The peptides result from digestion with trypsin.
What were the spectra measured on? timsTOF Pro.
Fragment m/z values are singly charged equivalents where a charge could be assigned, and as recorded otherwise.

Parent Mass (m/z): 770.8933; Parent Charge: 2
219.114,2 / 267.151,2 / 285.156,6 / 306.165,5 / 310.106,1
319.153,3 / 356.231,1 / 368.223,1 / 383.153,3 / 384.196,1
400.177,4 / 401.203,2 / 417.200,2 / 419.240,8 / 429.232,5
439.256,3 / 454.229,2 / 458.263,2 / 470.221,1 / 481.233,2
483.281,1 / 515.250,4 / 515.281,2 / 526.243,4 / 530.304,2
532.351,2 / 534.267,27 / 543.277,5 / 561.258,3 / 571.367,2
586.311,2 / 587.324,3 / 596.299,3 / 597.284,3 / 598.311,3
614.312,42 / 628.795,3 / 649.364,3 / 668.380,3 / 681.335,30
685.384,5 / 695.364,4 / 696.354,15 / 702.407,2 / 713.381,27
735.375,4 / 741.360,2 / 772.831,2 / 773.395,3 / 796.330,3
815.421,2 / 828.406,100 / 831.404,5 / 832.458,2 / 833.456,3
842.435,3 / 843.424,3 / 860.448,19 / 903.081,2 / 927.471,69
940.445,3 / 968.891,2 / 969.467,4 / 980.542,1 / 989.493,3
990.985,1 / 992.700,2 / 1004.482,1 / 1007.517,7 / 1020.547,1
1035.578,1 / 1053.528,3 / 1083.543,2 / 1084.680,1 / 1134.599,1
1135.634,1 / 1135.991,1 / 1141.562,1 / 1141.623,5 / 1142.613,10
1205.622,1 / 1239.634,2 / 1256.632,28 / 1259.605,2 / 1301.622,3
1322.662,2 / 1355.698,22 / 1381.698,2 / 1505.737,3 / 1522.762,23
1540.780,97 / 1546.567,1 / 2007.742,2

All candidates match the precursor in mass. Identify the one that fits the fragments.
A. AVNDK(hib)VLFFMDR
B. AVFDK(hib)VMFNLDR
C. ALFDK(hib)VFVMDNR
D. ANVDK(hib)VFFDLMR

Option D: ANVDK(hib)VFFDLMR.

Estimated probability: 0.90
Interpreted peaks: [(285.156, "b3+"), (383.153, "b4-NH3+"), (400.177, "b4+"), (419.240, "y3+"), (429.232, "VDK(hib) internal"), (534.267, "y4+"), (543.277, "NVDK(hib) internal"), (596.299, "b5-H2O+"), (597.284, "b5-NH3+"), (614.312, "b5+"), (681.335, "y5+"), (685.384, "a6+"), (695.364, "b6-H2O+"), (696.354, "b6-NH3+"), (713.381, "b6+"), (735.375, "y11++"), (828.406, "y6+"), (832.458, "a7+"), (842.435, "b7-H2O+"), (843.424, "b7-NH3+"), (860.448, "b7+"), (927.471, "y7+"), (1007.517, "b8+"), (1256.632, "y9+"), (1355.698, "y10+"), (1540.780, "precursor+")]